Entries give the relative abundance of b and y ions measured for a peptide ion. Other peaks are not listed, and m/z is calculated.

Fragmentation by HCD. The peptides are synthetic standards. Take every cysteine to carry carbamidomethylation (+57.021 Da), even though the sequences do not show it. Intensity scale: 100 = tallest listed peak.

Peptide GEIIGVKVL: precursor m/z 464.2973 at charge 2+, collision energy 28
132.10	13	y1
187.07	58	b2
231.17	6	y2
300.16	78	b3
314.72	4	y6^2+
349.22	1	b7^2+
359.27	32	y3
371.27	7	y7^2+
413.24	5	b4
458.33	9	y4
470.26	3	b5
515.36	100	y5
569.33	9	b6
628.44	77	y6
697.42	2	b7
741.52	19	y7
796.49	12	b8

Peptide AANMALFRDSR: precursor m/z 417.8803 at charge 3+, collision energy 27
143.08	18	b2
175.12	4	y1
257.12	5	b3
262.15	62	y2
267.14	1	y4^2+
340.68	2	y5^2+
377.18	1	y3
388.16	1	b4
397.22	10	y6^2+
432.74	23	y7^2+
459.20	1	b5
498.26	26	y8^2+
533.28	1	y4
539.26	1	b10^2+
555.28	100	y9^2+
590.80	35	y10^2+
680.35	1	y5
793.43	1	y6
864.47	1	y7

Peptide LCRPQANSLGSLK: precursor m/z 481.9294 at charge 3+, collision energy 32
147.11	32	y1
215.62	1	b3^2+
260.20	13	y2
274.12	4	b2
328.17	10	b5^2+
347.23	7	y3
404.25	24	y4
420.71	3	b7^2+
430.22	9	b3
464.23	6	b8^2+
507.78	3	y10^2+
517.33	11	y5
527.28	2	b4
585.83	27	y11^2+
604.37	19	y6
649.34	7	b12^2+
655.33	10	b5
665.85	100	y12^2+
718.41	12	y7
726.37	8	b6
789.45	8	y8
840.41	3	b7
927.45	6	b8
1014.56	3	y10

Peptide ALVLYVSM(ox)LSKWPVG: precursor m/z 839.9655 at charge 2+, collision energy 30
175.11	7	y2
185.13	29	b2
272.16	100	y3
284.20	48	b3
397.28	22	b4
458.24	25	y4
560.34	16	b5
586.33	7	y5
659.41	15	b6
673.37	8	y6
752.92	3	b13^2+
786.45	5	y7
893.48	10	b8
1006.56	13	b9
1020.52	12	y9
1093.60	11	b10
1119.59	7	y10
1221.69	11	b11
1282.65	7	y11
1407.77	25	b12

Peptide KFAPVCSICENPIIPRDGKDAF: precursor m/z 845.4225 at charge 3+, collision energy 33
166.09	22	y1
237.12	5	y2
276.17	7	b2
347.21	35	b3
444.26	3	b4
453.23	11	y8^2+
509.77	5	y9^2+
537.27	7	y5
543.33	13	b5
596.78	4	b10^2+
614.84	18	y11^2+
653.80	5	b11^2+
702.33	4	b12^2+
703.36	10	b6
790.39	19	b7
808.39	4	y7
903.48	23	b8
905.45	100	y8
996.47	3	y17^2+
1018.53	47	y9
1063.51	10	b9
1094.53	5	y19^2+
1131.62	13	y10
1192.55	9	b10
1228.67	43	y11
1306.59	15	b11
1342.71	6	y12

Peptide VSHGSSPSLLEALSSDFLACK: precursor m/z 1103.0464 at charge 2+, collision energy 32
147.11	40	y1
307.14	100	y2
324.17	47	b3
378.18	85	y3
381.19	16	b4
468.22	42	b5
491.26	30	y4
555.25	50	b6
638.33	31	y5
840.39	14	y7
852.42	26	b9
927.42	31	y8
965.51	33	b10
1040.51	31	y9
1094.55	29	b11
1111.55	21	y10
1165.58	22	b12
1353.67	14	y12